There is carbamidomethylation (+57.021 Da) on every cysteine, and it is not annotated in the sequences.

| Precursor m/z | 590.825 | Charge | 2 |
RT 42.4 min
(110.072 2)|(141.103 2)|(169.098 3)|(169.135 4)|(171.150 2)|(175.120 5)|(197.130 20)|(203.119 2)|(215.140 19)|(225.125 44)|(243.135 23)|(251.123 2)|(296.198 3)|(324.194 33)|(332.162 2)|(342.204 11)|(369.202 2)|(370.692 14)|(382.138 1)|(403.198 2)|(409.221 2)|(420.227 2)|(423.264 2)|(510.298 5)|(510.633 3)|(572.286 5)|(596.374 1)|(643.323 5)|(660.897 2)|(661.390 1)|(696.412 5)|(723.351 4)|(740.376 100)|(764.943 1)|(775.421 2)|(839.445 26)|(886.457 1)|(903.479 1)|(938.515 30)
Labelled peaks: y1 +R (175.120), y3 +AY (409.221), y4 +Y (572.286), y5 +A (643.323), y6 +P (740.376), y6^2+ (370.692), y7 +V (839.445), y7^2+ (420.227), y8 +V (938.515), b2 +(+42.01)-SL (243.135), b3 +V (342.204), y6-NH3 (723.351), b2-H2O (225.125), b3-H2O (324.194), b4-H2O (423.264), a2 (215.140), internal-PA-CO (141.103), internal-PA (169.098), internal-VP-CO (169.135), internal-VP (197.130), internal-VVP (296.198), internal-PAY (332.162), internal-PAYA (403.198)
Peptide matches:
#1 (+42.01)-SLVVPAYAYR: 99%
Molecular formula: C56H85N13O15
Explained intensity: 91%
Backbone bonds with an ion: 7 of 9
Source protein: Sialidase-2 (NEU2, Q9Y3R4)
Species: Homo sapiens
Measured neutral mass: 1179.635 Da
Stretches of unproven order: S1-L2, A8-Y9

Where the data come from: Material from Homo sapiens was analysed. Proteins were subjected to digestion with trypsin. The method of fragmentation was HCD.